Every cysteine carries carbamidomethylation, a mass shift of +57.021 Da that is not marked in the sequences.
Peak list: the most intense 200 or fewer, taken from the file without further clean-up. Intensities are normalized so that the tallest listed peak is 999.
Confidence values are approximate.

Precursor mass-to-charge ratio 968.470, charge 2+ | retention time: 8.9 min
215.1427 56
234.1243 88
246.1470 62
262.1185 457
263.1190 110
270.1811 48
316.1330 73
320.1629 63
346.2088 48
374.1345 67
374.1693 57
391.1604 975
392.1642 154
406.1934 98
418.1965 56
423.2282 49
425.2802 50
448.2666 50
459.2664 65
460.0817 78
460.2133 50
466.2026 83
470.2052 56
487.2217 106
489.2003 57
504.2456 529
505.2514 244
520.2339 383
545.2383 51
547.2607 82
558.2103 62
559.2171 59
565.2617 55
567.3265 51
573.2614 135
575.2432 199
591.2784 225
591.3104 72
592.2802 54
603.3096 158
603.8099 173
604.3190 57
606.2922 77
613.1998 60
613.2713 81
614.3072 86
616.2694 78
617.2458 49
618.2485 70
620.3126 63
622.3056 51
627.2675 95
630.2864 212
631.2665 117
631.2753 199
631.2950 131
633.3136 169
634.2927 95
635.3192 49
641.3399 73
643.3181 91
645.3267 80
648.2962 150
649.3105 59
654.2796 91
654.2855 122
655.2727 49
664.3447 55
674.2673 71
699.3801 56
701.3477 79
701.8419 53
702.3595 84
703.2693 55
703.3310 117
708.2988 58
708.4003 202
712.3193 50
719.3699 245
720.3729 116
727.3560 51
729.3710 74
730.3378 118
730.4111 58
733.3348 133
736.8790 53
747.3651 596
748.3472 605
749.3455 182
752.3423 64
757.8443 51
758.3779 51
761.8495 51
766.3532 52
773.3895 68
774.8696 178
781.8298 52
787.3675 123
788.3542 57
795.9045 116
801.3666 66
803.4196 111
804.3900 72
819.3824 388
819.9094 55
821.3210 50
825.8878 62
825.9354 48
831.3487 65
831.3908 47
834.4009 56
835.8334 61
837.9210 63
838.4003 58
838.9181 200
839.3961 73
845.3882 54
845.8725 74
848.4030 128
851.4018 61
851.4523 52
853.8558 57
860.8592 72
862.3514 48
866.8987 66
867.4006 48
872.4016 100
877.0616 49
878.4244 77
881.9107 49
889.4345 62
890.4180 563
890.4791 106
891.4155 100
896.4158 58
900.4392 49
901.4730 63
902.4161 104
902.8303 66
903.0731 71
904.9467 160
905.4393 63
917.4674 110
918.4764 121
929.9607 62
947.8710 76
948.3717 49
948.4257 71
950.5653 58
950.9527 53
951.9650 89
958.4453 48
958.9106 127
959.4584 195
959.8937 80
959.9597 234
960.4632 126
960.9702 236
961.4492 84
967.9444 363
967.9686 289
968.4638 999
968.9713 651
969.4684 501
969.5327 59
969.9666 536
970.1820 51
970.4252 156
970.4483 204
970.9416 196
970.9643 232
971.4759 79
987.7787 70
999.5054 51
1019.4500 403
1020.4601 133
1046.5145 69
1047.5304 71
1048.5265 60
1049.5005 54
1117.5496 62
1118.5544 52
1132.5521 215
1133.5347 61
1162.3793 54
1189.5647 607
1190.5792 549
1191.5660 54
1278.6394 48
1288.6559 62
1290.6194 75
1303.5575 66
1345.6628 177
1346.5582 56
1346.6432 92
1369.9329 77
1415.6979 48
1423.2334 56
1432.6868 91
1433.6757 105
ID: NFELSGVGLEAADLNSDGK
Certainty: confident
Other contenders: none found
Molecular formula: C82H130N22O32; Explained intensity: 53%; Backbone bonds with an ion: 14 of 18; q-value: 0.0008; Species: Acetivibrio thermocellus; Measured neutral mass: 1934.925 Da; Residues the ladder does not order: N1-F2, S16-K19
Annotated peaks:
y4	406.1934
y5	520.2339
y6	633.3136
y7	748.3472
y8	819.3824
y9	890.4180
y10	1019.4500
y11	1132.5521
y12	1189.5647
y14	1345.6628
y15	1432.6868
y16(2+)	773.3895
y17(2+)	837.9210
b2	262.1185
b3	391.1604
b4	504.2456
b5	591.2784
b6	648.2962
b7	747.3651
b8	804.3900
b9	917.4674
b10	1046.5145
b11	1117.5496
y8-H2O	801.3666
y9-H2O	872.4016
b3-NH3	374.1345
b4-NH3	487.2217
b5-H2O	573.2614
b6-H2O	630.2864
b6-NH3	631.2753
b7-NH3	730.3378
b8-NH3	787.3675
b9-NH3	900.4392
a2	234.1243
a7	719.3699
precursor-H2O(2+)	959.4584
precursor(2+)	968.4638
int VGL	270.1811
b2 13C	263.1190
b3 13C	392.1642
b4 13C	505.2514
b5 13C	592.2802
b6-H2O 13C	631.2950
a7 13C	720.3729
y7 13C	749.3455
y9 13C	891.4155
b9 13C	918.4764
precursor-H2O(2+) 13C	959.9597
precursor-H2O(2+) 13C2	960.4632
precursor-H2O(2+) 13C3	960.9702
precursor(2+) 13C	968.9713
precursor(2+) 13C2	969.4684
precursor(2+) 13C3	969.9666
y10 13C	1020.4601
b11 13C	1118.5544

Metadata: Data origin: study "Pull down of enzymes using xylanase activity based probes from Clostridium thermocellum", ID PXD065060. This one is from Acetivibrio thermocellus DSM 2360. Recorded for this sample: strain: DSM 2360; material: secretome; medium: MTC medium with cellobiose. Peptides were generated by digestion with trypsin. Instrument | timsTOF HT.